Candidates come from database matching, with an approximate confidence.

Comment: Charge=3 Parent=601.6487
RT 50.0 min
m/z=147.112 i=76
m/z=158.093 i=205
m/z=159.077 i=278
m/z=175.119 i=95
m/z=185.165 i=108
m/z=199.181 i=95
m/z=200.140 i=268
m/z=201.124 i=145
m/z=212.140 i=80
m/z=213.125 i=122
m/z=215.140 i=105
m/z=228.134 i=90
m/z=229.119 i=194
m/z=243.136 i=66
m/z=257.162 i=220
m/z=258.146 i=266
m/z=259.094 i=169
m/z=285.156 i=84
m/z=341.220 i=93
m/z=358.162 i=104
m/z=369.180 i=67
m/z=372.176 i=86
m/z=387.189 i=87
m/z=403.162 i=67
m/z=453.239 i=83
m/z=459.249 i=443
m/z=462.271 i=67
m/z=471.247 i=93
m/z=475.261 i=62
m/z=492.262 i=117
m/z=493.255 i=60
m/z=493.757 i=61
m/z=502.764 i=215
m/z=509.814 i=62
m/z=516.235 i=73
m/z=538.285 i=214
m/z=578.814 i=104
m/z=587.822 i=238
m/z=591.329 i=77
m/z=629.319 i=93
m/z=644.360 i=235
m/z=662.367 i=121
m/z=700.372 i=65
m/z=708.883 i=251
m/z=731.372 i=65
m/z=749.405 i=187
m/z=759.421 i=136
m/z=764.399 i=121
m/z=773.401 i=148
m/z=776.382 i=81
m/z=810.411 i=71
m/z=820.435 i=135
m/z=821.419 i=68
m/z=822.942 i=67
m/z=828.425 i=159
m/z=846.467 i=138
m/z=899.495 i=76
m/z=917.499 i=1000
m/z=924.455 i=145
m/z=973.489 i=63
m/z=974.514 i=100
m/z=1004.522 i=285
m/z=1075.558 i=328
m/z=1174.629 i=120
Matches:
1) SAVEEIVASPASAVC[+57.0215]K[+57.0215]K (90%)
Elemental formula: C76H131N21O27S | Calculated mass: 1801.9244 Da | Bonds covered: 14 of 16 | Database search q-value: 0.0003
Matched peaks:
y8	917.499
y8++	459.249
y10	1075.558
y9	1004.522
b2	159.077
b3	258.146
y13++	708.883
y11++	587.822
y12++	644.360
y9++	502.764
y10++	538.285
internal-VE	229.119
y6	749.405
internal-EE	259.094
y14++	773.401
internal-VE-CO	201.124
y7	820.435
y5	662.367
y14-H2O++	764.399
y11	1174.629
y3	492.262
internal-EI-CO	215.140
y11-H2O++	578.814
internal-VEE	358.162
b6	629.319
internal-VEEI	471.247
b4	387.189
internal-EEI	372.176
y4	591.329
y1	147.112
b5	516.235
y15++	822.942
b4-H2O	369.180
internal-EI	243.136
y13-NH3++	700.372
y9-H2O++	493.757

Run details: Sample origin: Arabidopsis thaliana. Enzyme: trypsin.